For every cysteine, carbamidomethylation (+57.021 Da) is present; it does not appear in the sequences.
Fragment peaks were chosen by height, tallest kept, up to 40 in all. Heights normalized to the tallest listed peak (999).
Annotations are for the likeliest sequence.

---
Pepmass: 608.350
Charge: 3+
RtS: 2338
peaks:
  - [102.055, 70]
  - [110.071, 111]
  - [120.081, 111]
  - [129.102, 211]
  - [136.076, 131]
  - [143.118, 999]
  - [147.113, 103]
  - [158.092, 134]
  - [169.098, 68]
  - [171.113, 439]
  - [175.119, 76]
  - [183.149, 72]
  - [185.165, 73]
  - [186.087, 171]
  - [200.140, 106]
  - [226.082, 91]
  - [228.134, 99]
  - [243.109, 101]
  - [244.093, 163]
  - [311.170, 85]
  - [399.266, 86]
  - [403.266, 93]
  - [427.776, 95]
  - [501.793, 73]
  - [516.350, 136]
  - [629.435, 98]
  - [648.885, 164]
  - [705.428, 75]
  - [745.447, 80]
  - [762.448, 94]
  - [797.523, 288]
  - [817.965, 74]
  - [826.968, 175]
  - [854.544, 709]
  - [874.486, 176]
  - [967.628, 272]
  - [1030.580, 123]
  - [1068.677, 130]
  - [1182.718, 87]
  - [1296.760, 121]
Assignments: y1 +K = 147.113, y3 +QK = 403.266, y4 +L = 516.350, y5 +L = 629.435, y7 +PA = 797.523, y7++ = 399.266, y8 +G = 854.544, y8++ = 427.776, y9 +L = 967.628, y10 +T = 1068.677, y11 +N = 1182.718, y12 +N = 1296.760, y12++ = 648.885, y13++ +I = 705.428, y14++ +N = 762.448, y15++ +E = 826.968, b2 +AV = 171.113, y1-H2O = 129.102, y15-H2O++ = 817.965, a2 = 143.118, internal-PA = 169.098, internal-NI-CO = 200.140, internal-EN-H2O = 226.082, internal-NI = 228.134, internal-EN = 244.093, E immonium = 102.055
Putative peptide: AVENINNTLGPALLQKK (0.99)
PTMs: none; Chemical formula: C80H139N23O25; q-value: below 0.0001; From protein: Beta-enolase (ENO3, P13929); Protein positions: 65-81

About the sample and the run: The sample analysed here came from Homo sapiens. The sample: material: right atrium biopsy; clinical group: mitral valve regurgitation; fraction: 5. Protease: trypsin. These are HCD spectra acquired on Q Exactive.